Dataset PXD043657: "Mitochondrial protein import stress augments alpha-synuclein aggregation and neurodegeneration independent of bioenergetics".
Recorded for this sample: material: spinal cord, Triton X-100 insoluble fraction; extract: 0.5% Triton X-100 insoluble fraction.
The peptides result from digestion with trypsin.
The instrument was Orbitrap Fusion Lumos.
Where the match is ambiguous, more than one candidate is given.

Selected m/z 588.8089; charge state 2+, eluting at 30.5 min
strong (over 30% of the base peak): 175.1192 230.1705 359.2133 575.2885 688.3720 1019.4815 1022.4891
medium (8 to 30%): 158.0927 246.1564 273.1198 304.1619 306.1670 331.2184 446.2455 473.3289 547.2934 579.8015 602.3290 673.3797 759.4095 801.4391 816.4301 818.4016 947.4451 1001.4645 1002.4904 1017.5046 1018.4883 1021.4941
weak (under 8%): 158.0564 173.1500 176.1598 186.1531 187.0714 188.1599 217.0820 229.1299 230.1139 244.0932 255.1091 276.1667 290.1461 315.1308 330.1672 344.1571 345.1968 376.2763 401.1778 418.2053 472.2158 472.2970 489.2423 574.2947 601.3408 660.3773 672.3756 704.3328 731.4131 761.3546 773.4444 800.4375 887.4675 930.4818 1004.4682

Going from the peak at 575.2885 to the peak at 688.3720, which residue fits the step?
Between the peaks lies a gap of 113.0835, matching leucine or isoleucine (L/I), for which the residue mass is 113.0841.

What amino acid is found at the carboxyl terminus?
Arginine, i.e. R.

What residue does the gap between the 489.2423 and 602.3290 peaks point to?
The observed gap, 113.0867, agrees with the residue mass of leucine or isoleucine (L/I), 113.0841.

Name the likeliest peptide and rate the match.
(+229.16)-ESELAGADR (99%)

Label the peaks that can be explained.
{"158.0927": "y1-NH3", "175.1192": "y1", "187.0714": "internal-AD", "217.0820": "internal-SE", "230.1705": "tag ion", "244.0932": "internal-GAD", "273.1198": "y2-NH3", "290.1461": "y2", "315.1308": "internal-AGAD", "330.1672": "internal-SEL", "331.2184": "a1", "344.1571": "y3-NH3", "359.2133": "b1", "401.1778": "y4-NH3", "418.2053": "y4", "446.2455": "b2", "472.2158": "y5-NH3", "489.2423": "y5", "547.2934": "a3", "575.2885": "b3", "579.8015": "precursor-H2O^2", "602.3290": "y6", "660.3773": "a4", "688.3720": "b4", "731.4131": "a5", "759.4095": "b5", "816.4301": "b6", "818.4016": "y8", "887.4675": "b7", "1002.4904": "b8"}

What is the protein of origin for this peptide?
Proenkephalin-B (Pdyn, O35417), residues 133 to 141.

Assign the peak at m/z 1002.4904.
mz=1002.4904; ion=b8; description=the first 8 residues (ESELAGAD), charge 1+

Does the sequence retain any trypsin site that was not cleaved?
None were missed.

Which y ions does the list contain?
y1, y2, y4, y5, y6 and y8.